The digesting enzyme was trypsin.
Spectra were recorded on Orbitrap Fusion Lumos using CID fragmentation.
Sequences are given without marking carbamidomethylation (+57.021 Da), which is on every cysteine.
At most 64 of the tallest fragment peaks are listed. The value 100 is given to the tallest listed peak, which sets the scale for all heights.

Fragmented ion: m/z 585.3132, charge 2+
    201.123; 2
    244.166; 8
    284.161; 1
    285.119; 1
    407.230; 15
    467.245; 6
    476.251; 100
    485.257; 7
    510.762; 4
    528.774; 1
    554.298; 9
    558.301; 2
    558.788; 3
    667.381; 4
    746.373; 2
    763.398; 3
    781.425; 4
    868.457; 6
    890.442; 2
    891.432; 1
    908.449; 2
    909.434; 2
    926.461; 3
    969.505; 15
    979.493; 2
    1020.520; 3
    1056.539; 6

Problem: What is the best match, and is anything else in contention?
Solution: ISTSNLFYPK, probability 0.99

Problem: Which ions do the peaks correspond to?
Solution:
- 201.123: b2
- 244.166: y2
- 284.161: b3-H2O
- 407.230: y3
- 476.251: y8-H2O^2+
- 485.257: y8^2+
- 528.774: y9^2+
- 554.298: y4
- 667.381: y5
- 746.373: b7-NH3
- 763.398: b7
- 781.425: y6
- 868.457: y7
- 908.449: b8-H2O
- 909.434: b8-NH3
- 926.461: b8
- 969.505: y8
- 1056.539: y9